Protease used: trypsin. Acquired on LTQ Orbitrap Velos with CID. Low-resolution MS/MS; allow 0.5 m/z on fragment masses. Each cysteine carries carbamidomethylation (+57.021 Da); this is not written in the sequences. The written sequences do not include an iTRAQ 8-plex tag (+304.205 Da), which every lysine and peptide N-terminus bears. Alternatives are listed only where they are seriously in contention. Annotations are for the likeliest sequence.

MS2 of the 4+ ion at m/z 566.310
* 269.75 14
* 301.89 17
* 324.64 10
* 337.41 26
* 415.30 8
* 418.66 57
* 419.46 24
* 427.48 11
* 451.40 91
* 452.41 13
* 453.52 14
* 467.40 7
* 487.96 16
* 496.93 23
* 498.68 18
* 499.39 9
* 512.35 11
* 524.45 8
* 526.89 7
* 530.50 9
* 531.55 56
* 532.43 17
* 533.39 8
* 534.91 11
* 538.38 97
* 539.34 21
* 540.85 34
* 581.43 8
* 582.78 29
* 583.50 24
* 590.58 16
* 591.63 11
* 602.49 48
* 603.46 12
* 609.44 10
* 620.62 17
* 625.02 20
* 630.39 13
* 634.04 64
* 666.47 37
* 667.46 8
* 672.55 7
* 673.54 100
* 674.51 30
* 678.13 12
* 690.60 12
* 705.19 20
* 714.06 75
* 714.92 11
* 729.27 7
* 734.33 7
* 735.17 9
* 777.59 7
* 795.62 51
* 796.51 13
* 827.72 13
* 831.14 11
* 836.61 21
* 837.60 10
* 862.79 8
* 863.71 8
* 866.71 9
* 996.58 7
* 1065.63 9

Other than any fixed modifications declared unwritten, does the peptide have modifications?
No, none to report.

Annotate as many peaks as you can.
y1 +K at 451.40, y2 +S at 538.38, y2²⁺ at 269.75, y3 +A at 609.44, y4 +G at 666.47, y7²⁺ +DIE at 512.35, y8²⁺ +G at 540.85, y9²⁺ +V at 590.58, y10²⁺ +S at 634.04, y11²⁺ +C at 714.06, y13²⁺ +AY at 831.14, y14²⁺ +A at 866.71, b2 +LI at 531.55, b3 +A at 602.49, b4 +A at 673.54, b5 +Y at 836.61, b6 +C at 996.58, b9²⁺ +SVG at 620.62, b10²⁺ +D at 678.13, b11²⁺ +I at 734.33, b13²⁺ +EG at 827.72, y5-H2O at 777.59, y9-H2O²⁺ at 581.43, y10-H2O²⁺ at 625.02, b7-H2O at 1065.63, y5 or y12²⁺ at 795.62, y1 iso1 at 452.41, b2 iso1 at 532.43, y2 iso1 at 539.34, b3 iso1 at 603.46, y4 iso1 at 667.46, b4 iso1 at 674.51, b5 iso1 at 837.60

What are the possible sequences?
#1 LIAAYCSVGDIEGASK (99%)

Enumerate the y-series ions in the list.
y1, y2, y3, y4, y7, y8, y9, y10, y11, y13 and y14.

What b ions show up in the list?
b2, b3, b4, b5, b6, b9, b10, b11 and b13.